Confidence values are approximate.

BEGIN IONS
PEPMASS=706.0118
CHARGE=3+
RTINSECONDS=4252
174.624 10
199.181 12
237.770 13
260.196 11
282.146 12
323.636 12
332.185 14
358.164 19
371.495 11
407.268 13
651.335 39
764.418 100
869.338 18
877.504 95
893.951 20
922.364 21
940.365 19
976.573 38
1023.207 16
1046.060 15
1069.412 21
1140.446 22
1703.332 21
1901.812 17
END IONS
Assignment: TFGM[+15.9949]TGEEAEAVIIEDFLK
Confidence: very high
Elemental formula: C94H146N20O33S
Calculated mass: 2115.0082 Da
Error: +2.5 ppm
Intensity explained: 67%
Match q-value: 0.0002
Species: Anaerostipes caccae
Neutral mass: 2115.014 Da
Residues whose order the peaks leave open: T1-E8, E15-D16, L18-K19
Ions assigned:
y2	260.196
y3	407.268
y5	651.335
y6	764.418
b8	869.338
y7	877.504
b9-H2O	922.364
b9	940.365
y8	976.573
b10	1069.412
b11	1140.446

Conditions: Species listed for the study: Anaerostipes caccae and Pseudoramibacter alactolyticus. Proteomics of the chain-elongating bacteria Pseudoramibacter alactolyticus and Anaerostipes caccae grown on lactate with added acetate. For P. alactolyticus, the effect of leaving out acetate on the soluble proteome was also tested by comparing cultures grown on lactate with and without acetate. Sample conditions: material: cells; time: mid-exponential phase. The digestion used trypsin. Acquisition details: instrument Q Exactive, fragmentation HCD.